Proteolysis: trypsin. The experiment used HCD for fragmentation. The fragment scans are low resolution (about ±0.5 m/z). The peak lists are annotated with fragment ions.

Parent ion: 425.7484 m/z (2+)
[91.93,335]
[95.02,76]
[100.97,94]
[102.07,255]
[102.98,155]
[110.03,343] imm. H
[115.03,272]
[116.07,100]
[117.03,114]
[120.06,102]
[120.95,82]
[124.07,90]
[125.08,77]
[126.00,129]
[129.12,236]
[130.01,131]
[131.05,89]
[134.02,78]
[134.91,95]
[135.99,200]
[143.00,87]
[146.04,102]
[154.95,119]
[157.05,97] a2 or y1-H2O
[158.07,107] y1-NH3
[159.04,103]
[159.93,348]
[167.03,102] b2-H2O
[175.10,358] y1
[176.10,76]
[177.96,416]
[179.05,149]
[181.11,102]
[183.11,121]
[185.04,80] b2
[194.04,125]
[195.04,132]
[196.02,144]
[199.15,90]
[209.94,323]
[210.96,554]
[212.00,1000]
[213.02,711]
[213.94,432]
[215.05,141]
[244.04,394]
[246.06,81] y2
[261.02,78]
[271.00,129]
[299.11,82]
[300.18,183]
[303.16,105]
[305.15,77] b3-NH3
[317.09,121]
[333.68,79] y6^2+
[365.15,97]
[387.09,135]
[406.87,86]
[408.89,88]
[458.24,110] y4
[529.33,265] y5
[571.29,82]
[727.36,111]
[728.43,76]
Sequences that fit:
#1 PSHAIVAR (70%)